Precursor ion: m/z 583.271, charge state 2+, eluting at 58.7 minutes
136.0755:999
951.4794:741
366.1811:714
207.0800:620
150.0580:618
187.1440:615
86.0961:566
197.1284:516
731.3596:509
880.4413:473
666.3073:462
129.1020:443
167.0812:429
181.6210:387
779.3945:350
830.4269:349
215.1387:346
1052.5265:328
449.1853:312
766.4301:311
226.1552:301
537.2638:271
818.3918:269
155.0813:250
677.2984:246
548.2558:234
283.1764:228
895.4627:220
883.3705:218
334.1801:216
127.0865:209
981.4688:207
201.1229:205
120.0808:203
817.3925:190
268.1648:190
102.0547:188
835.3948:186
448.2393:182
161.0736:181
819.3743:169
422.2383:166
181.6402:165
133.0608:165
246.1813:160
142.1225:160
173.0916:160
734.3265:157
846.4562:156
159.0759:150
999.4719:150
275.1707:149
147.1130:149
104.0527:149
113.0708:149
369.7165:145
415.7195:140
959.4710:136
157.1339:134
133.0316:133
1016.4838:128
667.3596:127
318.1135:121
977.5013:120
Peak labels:
y1+ 150.0580
y2+ 207.0800
y8+ 883.3705
b2+ 155.0813
b3+ 283.1764
b7+ 731.3596
b7++ 366.1811
b8+ 830.4269
b8++ 415.7195
b9+ 959.4710
b10+ 1016.4838
y3-H2O+ 318.1135
y8-CH4SO+ 819.3743
b7-CH4SO+ 667.3596
b8-CH4SO+ 766.4301
b9-CH4SO+ 895.4627
b10-NH3+ 999.4719
a2+ 127.0865
internal-PGFM[Oxidation] 449.1853
internal-PGFM[Oxidation]V 548.2558
internal-PGFM[Oxidation]VE 677.2984
imm. E 102.0547
imm. M 104.0527
imm. F 120.0808
Shortlist: {"GPKPGFM[Oxidation]VEGM": "high, 95%", "GPKP[Oxidation]GFMVEGM": "very low, 5%"}
Too few site-determining ions to place the modification firmly.
Modified residues: oxidation on M7; Elemental formula: C51H80N12O15S2; Intensity explained: 36%; Observed mass: 1164.527 Da; Termini: one end was not made by the enzyme

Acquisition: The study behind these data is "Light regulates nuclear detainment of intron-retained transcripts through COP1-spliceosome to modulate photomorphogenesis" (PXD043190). Sample species: Arabidopsis thaliana. Cleaved with trypsin. The instrument was Orbitrap Fusion, and the fragmentation method was HCD.